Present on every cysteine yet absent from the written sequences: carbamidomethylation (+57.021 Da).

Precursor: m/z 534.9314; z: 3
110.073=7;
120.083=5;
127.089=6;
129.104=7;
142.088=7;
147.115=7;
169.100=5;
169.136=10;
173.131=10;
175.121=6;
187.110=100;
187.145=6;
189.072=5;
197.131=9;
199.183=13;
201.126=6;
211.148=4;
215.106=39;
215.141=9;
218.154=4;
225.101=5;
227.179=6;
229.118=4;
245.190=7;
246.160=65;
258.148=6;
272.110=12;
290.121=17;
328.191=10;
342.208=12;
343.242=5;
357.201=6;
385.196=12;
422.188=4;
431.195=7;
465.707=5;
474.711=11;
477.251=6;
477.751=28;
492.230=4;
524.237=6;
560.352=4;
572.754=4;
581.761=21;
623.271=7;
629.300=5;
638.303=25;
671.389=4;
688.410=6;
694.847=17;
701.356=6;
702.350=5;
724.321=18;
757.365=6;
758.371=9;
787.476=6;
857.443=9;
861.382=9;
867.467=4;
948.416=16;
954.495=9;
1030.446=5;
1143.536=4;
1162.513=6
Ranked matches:
#1 DVILDVSHTMMDAR (0.99)
PTMs: none
Chemical formula: C66H111N19O23S2
Precursor mass error: +11.3 ppm
Matched intensity: 60%
Source protein: Thymidylate kinase (tmk, A0A1D2KF56)
Measured neutral mass: 1601.772 Da
Assignments: {"175.121": "y1", "246.160": "y2", "492.230": "y4", "623.271": "y5", "724.321": "y6", "861.382": "y7", "431.195": "y7++", "948.416": "y8", "474.711": "y8++", "1162.513": "y10", "581.761": "y10++", "638.303": "y11++", "694.847": "y12++", "215.106": "b2", "328.191": "b3", "422.188": "y7-H2O++", "465.707": "y8-H2O++", "572.754": "y10-H2O++", "629.300": "y11-H2O++", "187.110": "a2", "199.183": "internal IL-CO", "225.101": "internal SH", "227.179": "internal IL", "342.208": "internal ILD", "110.073": "imm(H)"}

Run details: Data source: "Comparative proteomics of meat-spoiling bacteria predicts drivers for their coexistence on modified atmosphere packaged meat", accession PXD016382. Recorded for this sample: material: bacterial cells; medium: meat simulation medium; time: exponential growth phase. Proteolysis: trypsin. Fragmentation: HCD; instrument: Q Exactive HF-X.